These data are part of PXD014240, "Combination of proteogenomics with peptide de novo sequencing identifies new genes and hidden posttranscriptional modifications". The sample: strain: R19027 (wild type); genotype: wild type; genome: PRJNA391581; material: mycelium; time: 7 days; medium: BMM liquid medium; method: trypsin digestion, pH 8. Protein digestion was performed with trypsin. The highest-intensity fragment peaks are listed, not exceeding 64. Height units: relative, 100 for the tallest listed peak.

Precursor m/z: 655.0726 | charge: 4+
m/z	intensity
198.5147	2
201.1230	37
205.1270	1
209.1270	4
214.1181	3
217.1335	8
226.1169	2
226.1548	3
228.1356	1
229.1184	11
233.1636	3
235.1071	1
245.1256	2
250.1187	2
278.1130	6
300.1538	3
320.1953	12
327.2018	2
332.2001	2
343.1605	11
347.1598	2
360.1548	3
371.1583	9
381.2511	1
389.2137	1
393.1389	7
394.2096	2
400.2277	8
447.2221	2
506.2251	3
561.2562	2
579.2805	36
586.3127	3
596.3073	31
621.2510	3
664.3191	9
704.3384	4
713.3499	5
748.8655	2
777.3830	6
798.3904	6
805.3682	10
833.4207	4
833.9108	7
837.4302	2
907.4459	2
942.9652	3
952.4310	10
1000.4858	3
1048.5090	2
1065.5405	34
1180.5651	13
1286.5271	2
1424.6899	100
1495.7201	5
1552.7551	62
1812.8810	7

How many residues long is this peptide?
Number of residues: 24.

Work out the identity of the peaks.
400.2277 (y4) | 1180.5651 (y11) | 664.3191 (y12²⁺) | 1424.6899 (y13) | 1495.7201 (y14) | 833.4207 (y16²⁺) | 1812.8810 (y17) | 229.1184 (b2) | 343.1605 (b3) | 506.2251 (b4) | 621.2510 (b5) | 805.3682 (b7) | 952.4310 (b8) | 1065.5405 (b9) | 1552.7551 (b14) | 704.3384 (y13-NH3²⁺) | 1048.5090 (b9-NH3) | 201.1230 (a2) | 217.1335 (int PF-CO) | 226.1169 (int GAP) | 228.1356 (int IN) | 245.1256 (int PF) | 250.1187 (int NY-CO) | 278.1130 (int NY) | 300.1538 (int DIA) | 360.1548 (int PFD) | 393.1389 (int NYD) | 447.2221 (int DIAF)

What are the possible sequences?
DINYDIAFIGAPFDTGTSYRPGAR (confidence 99%)

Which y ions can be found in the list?
y4, y11, y12, y13, y14, y16 and y17.

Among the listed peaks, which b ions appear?
b2, b3, b4, b5, b7, b8, b9 and b14.

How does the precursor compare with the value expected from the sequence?
Expected m/z 655.0725; deviation +0.2 ppm.

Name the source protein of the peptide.
agmatinase (SMACR_04037, A0A8S8ZX87), residues 69 to 92.